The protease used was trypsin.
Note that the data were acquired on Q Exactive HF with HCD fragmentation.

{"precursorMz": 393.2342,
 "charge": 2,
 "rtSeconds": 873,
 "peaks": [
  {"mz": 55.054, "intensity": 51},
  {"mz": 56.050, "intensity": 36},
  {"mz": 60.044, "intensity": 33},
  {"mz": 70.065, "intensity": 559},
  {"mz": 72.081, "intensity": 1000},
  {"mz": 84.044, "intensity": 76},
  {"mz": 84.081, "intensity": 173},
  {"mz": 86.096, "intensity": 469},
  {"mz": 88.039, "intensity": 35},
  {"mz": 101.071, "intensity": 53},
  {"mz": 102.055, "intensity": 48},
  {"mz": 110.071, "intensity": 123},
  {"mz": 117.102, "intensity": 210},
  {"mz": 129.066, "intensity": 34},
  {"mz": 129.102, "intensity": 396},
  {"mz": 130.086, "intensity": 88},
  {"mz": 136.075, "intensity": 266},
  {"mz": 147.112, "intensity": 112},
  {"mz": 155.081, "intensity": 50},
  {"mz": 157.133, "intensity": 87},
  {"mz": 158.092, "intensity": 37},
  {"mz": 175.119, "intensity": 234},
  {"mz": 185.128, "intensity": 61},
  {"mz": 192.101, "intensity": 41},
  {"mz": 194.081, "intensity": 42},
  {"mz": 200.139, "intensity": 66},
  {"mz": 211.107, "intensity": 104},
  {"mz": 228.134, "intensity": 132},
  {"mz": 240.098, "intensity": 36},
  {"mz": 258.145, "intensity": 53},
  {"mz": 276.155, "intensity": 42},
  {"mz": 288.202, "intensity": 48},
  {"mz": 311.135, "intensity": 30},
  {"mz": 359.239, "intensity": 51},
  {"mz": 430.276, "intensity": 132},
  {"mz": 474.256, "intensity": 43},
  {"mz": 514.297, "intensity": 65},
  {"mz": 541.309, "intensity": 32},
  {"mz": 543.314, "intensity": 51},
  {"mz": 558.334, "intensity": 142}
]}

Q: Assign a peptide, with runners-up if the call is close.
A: VQQAALR (99%)

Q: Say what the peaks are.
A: 175.12 y(1) +R, 288.20 y(2) +L, 359.24 y(3) +A, 430.28 y(4) +A, 558.33 y(5) +Q, 228.13 b(2) +VQ, 158.09 y(1)-NH3, 541.31 y(5)-NH3, 211.11 b(2)-NH3, 200.14 a(2), 157.13 internal AL-CO, 185.13 internal AL, 72.08 imm. V, 84.04 imm. Q-NH3, 86.10 imm. L/I, 101.07 imm. Q

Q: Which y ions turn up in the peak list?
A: y1, y2, y3, y4 and y5.

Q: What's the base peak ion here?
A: At m/z 72.081 the ion is imm. V, which denotes the immonium ion of valine.

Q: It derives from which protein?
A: Ribosome biogenesis protein NOP53 (NOP53, Q9NZM5, Homo sapiens), residues 353 to 359.

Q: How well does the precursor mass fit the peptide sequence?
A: The error is -2.1 ppm, given a calculated m/z of 393.2350.